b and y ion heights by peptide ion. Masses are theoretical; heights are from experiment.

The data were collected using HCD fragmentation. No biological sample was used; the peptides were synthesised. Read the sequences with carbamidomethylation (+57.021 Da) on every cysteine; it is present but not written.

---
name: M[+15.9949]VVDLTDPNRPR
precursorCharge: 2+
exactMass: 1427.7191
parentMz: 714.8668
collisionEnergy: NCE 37
ms2:
  175.119: 7  # y1
  247.111: 21  # b2
  272.172: 18  # y2
  346.180: 15  # b3
  377.701: 3  # y6²⁺
  428.225: 3  # y7²⁺
  428.273: 1  # y3
  461.206: 9  # b4
  484.767: 43  # y8²⁺
  542.281: 4  # y9²⁺
  591.815: 6  # y10²⁺
  639.369: 100  # y5
  641.349: 6  # y11²⁺
  754.395: 3  # y6
  855.443: 4  # y7
  968.527: 4  # y8
  1083.554: 6  # y9
  1182.623: 4  # y10

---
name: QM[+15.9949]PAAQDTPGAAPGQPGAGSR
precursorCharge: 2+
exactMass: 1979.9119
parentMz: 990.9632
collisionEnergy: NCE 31
ms2:
  175.119: 3  # y1
  276.101: 24  # b2
  319.172: 6  # y3
  390.210: 2  # y4
  444.191: 4  # b4
  447.231: 2  # y5
  515.228: 6  # b5
  544.284: 49  # y6
  561.786: 3  # y13²⁺
  612.310: 2  # y14²⁺
  643.287: 3  # b6
  672.342: 2  # y7
  729.364: 4  # y8
  758.314: 2  # b7
  769.371: 2  # y17²⁺
  826.417: 77  # y9
  853.416: 21  # y19²⁺
  859.361: 4  # b8
  897.454: 24  # y10
  968.491: 5  # y11
  1025.512: 8  # y12
  1122.565: 100  # y13
  1155.510: 2  # b12
  1223.613: 34  # y14
  1338.640: 23  # y15
  1466.698: 17  # y16
  1537.735: 12  # y17
  1608.772: 3  # y18
  1705.825: 25  # y19

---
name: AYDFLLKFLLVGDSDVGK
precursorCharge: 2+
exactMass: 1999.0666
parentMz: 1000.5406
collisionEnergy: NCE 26
ms2:
  147.113: 17  # y1
  204.134: 56  # y2
  235.108: 10  # b2
  303.203: 42  # y3
  350.135: 41  # b3
  418.230: 9  # y4
  497.203: 36  # b4
  505.262: 44  # y5
  556.313: 2  # b9²⁺
  610.287: 68  # b5
  612.855: 3  # b10²⁺
  620.289: 13  # y6
  639.359: 6  # y12²⁺
  662.389: 2  # b11²⁺
  677.310: 98  # y7
  695.901: 5  # y13²⁺
  723.371: 45  # b6
  752.443: 7  # y14²⁺
  776.378: 57  # y8
  825.977: 32  # y15²⁺
  849.443: 3  # b15²⁺
  851.466: 9  # b7
  883.490: 17  # y16²⁺
  889.463: 62  # y9
  927.488: 4  # b17²⁺
  965.022: 7  # y17²⁺
  998.535: 39  # b8
  1002.547: 50  # y10
  1111.619: 34  # b9
  1149.615: 100  # y11
  1224.703: 29  # b10
  1277.710: 65  # y12
  1323.771: 31  # b11
  1390.794: 35  # y13
  1495.820: 9  # b13
  1503.878: 14  # y14
  1697.879: 15  # b15
  1765.974: 3  # y16
  1796.947: 6  # b16
  1853.968: 3  # b17

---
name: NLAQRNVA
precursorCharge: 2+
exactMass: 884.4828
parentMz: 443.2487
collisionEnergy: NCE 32
ms2:
  189.123: 1  # y2
  228.134: 16  # b2
  299.171: 4  # b3
  459.267: 6  # y4
  583.331: 4  # b5
  587.326: 30  # y5
  658.363: 100  # y6
  697.374: 10  # b6
  771.447: 4  # y7

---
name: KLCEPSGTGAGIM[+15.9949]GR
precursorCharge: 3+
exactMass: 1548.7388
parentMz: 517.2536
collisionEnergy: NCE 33
ms2:
  175.119: 5  # y1
  190.092: 2  # y3²⁺
  232.140: 16  # y2
  242.186: 5  # b2
  246.634: 7  # y4²⁺
  275.144: 6  # y5²⁺
  310.663: 8  # y6²⁺
  358.176: 2  # b6²⁺
  379.176: 54  # y3
  389.697: 2  # y8²⁺
  402.217: 9  # b3
  437.210: 4  # b8²⁺
  465.721: 2  # b9²⁺
  492.260: 20  # y4
  501.240: 10  # b10²⁺
  531.260: 40  # b4
  549.281: 100  # y5
  620.318: 29  # y6
  628.312: 3  # b5
  677.340: 40  # y7
  715.344: 14  # b6
  772.366: 19  # b7
  778.388: 4  # y8
  835.409: 4  # y9
  873.413: 5  # b8
  922.441: 2  # y10
  930.435: 17  # b9
  1001.472: 6  # b10
  1058.494: 5  # b11

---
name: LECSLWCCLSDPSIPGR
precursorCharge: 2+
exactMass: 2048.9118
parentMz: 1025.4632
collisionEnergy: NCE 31
ms2:
  175.119: 9  # y1
  232.140: 1  # y2
  243.134: 7  # b2
  329.193: 100  # y3
  403.165: 7  # b3
  442.277: 4  # y4
  490.197: 4  # b4
  529.309: 2  # y5
  603.281: 3  # b5
  626.362: 89  # y6
  741.389: 6  # y7
  789.360: 5  # b6
  828.421: 8  # y8
  941.505: 6  # y9
  949.391: 2  # b7
  1101.536: 10  # y10
  1261.566: 21  # y11
  1447.646: 13  # y12
  1560.730: 3  # y13
  1647.762: 1  # y14

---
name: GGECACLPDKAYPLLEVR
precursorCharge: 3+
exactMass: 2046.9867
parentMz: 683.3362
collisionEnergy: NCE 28
ms2:
  115.050: 7  # b2
  175.119: 3  # y1
  244.093: 9  # b3
  274.187: 9  # y2
  363.729: 37  # y6²⁺
  403.230: 5  # y3
  404.123: 6  # b4
  445.261: 3  # y7²⁺
  475.161: 5  # b5
  516.314: 14  # y4
  544.827: 3  # y9²⁺
  580.247: 7  # b11²⁺
  629.398: 10  # y5
  635.191: 3  # b6
  650.867: 30  # y11²⁺
  661.779: 3  # b12²⁺
  707.409: 13  # y12²⁺
  726.451: 100  # y6
  748.275: 7  # b7
  787.424: 24  # y13²⁺
  822.943: 35  # y14²⁺
  889.514: 12  # y7
  902.958: 37  # y15²⁺
  960.551: 9  # y8
  967.479: 3  # y16²⁺
  1088.646: 2  # y9
  1159.487: 10  # b11
  1300.726: 8  # y11
  1322.550: 7  # b12

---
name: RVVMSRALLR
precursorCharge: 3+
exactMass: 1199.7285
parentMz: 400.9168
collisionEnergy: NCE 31
ms2:
  175.119: 100  # y1
  256.177: 12  # b2
  288.203: 24  # y2
  314.716: 5  # y5²⁺
  355.245: 51  # b3
  358.232: 5  # y6²⁺
  365.213: 32  # b6²⁺
  423.753: 10  # y7²⁺
  457.274: 56  # b8²⁺
  472.324: 66  # y4
  473.287: 61  # y8²⁺
  486.286: 32  # b4
  513.816: 54  # b9²⁺
  522.821: 98  # y9²⁺
  573.318: 15  # b5

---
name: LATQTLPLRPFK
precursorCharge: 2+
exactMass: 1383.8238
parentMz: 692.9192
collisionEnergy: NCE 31
ms2:
  147.113: 23  # y1
  185.128: 17  # b2
  286.176: 7  # b3
  294.181: 6  # y2
  391.234: 14  # y3
  515.282: 9  # b5
  547.335: 5  # y4
  550.335: 7  # y9²⁺
  600.859: 22  # y10²⁺
  628.366: 9  # b6
  636.377: 13  # y11²⁺
  757.472: 100  # y6
  870.556: 29  # y7
  971.604: 35  # y8
  994.604: 5  # b9
  1099.662: 8  # y9
  1200.710: 8  # y10

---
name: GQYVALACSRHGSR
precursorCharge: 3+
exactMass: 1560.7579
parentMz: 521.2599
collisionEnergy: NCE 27
ms2:
  186.087: 25  # b2
  349.151: 12  # b3
  430.201: 2  # y7²⁺
  448.219: 2  # b4
  465.720: 9  # y8²⁺
  522.262: 18  # y9²⁺
  557.780: 64  # y10²⁺
  607.315: 52  # y11²⁺
  688.846: 100  # y12²⁺

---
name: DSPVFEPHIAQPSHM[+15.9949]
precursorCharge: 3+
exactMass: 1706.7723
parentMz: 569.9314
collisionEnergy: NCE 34
ms2:
  166.053: 36  # y1
  203.066: 20  # b2
  300.119: 3  # b3
  303.112: 25  # y2
  390.144: 5  # y3
  399.187: 2  # b4
  468.721: 18  # y8²⁺
  487.197: 57  # y4
  517.248: 100  # y9²⁺
  581.769: 5  # y10²⁺
  615.255: 4  # y5
  655.303: 40  # y11²⁺
  686.293: 33  # y6
  704.838: 19  # y12²⁺
  753.364: 11  # y13²⁺
  799.377: 18  # y7
  936.436: 4  # y8
  1033.488: 12  # y9

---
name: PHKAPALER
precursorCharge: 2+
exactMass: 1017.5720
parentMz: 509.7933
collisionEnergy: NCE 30
ms2:
  175.119: 10  # y1
  235.119: 93  # b2
  363.214: 11  # b3
  392.737: 4  # y7²⁺
  417.246: 1  # y3
  434.251: 15  # b4
  461.267: 85  # y8²⁺
  585.336: 47  # y5
  656.373: 62  # y6
  784.468: 100  # y7
  844.468: 2  # b8
  921.526: 6  # y8

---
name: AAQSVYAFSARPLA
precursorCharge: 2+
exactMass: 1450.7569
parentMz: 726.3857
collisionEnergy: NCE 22
ms2:
  143.081: 4  # b2
  271.140: 14  # b3
  300.192: 40  # y3
  358.172: 12  # b4
  456.293: 13  # y4
  457.241: 23  # b5
  527.330: 13  # y5
  576.793: 5  # b11²⁺
  614.362: 29  # y6
  620.304: 10  # b6
  625.320: 3  # b12²⁺
  655.349: 12  # y12²⁺
  681.862: 13  # b13²⁺
  690.867: 1  # y13²⁺
  691.341: 12  # b7
  761.430: 34  # y7
  832.468: 35  # y8
  838.409: 6  # b8
  925.441: 3  # b9
  995.531: 100  # y9
  1094.599: 12  # y10
  1152.580: 32  # b11
  1181.631: 16  # y11

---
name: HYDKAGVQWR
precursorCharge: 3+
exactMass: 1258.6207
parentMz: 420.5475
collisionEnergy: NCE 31
ms2:
  175.119: 43  # y1
  245.132: 2  # y3²⁺
  301.130: 39  # b2
  308.148: 15  # b5²⁺
  336.659: 9  # b6²⁺
  361.198: 40  # y2
  386.193: 2  # b7²⁺
  416.156: 19  # b3
  422.743: 17  # y7²⁺
  450.222: 3  # b8²⁺
  480.257: 8  # y8²⁺
  489.257: 93  # y3
  543.262: 3  # b9²⁺
  544.251: 13  # b4
  561.788: 12  # y9²⁺
  588.325: 27  # y4
  615.289: 2  # b5
  645.347: 100  # y5
  672.310: 7  # b6
  716.384: 53  # y6
  844.479: 7  # y7
  959.506: 3  # y8